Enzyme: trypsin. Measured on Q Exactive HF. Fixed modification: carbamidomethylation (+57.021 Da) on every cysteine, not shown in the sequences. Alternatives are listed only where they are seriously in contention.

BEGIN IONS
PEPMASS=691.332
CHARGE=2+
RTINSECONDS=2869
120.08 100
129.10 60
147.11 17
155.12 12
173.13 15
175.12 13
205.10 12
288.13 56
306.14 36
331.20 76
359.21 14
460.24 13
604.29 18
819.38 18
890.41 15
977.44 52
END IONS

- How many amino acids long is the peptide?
  A total of 14 residues.

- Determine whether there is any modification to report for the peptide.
  Modifications to report: none.

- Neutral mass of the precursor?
  1380.649 Da [(m/z − 1.00728) × 2].

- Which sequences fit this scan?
  FGTVSASQGSEPSK, probability 0.99

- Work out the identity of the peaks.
  imm(F): 120.08
y(1)-H2O: 129.10
y(1): 147.11
b(2): 205.10
b(3)-H2O: 288.13
b(3): 306.14
y(3): 331.20
y(4): 460.24
y(6): 604.29
y(8): 819.38
y(9): 890.41
y(10): 977.44

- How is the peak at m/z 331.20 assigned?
  The peak at m/z 331.20 is the ion y(3), which here means the last 3 residues (PSK), charge 1+.